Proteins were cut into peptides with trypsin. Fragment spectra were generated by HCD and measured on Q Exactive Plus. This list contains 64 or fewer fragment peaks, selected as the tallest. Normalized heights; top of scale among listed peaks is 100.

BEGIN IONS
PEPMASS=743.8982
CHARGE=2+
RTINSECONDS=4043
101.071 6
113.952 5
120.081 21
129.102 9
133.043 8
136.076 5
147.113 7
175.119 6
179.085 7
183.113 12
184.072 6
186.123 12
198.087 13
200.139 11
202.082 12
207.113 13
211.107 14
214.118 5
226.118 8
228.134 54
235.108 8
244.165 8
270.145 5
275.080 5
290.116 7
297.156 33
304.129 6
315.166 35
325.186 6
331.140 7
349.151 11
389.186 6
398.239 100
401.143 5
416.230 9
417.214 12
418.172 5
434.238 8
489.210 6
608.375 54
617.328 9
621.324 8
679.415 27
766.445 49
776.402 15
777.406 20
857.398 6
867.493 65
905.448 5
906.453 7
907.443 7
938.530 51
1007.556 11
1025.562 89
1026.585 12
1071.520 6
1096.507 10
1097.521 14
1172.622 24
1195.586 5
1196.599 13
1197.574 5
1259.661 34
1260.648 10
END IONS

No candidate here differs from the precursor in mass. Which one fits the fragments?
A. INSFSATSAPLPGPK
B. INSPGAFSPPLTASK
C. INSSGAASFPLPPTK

A, peptide INSFSATSAPLPGPK.

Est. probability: 0.99
Peak labels:
147.113,y1+ +K
244.165,y2+ +P
398.239,y4+ +PG
608.375,y6+ +PL
679.415,y7+ +A
766.445,y8+ +S
867.493,y9+ +T
938.530,y10+ +A
1025.562,y11+ +S
1172.622,y12+ +F
1259.661,y13+ +S
228.134,b2+ +IN
315.166,b3+ +S
129.102,y1-H2O+
1007.556,y11-H2O+
621.324,y13-H2O++
211.107,b2-NH3+
297.156,b3-H2O+
200.139,a2+
184.072,NS-H2O internal
202.082,NS internal
207.113,SF-CO internal
235.108,SF internal
331.140,NSF-H2O internal
349.151,NSF internal
120.081,imm. F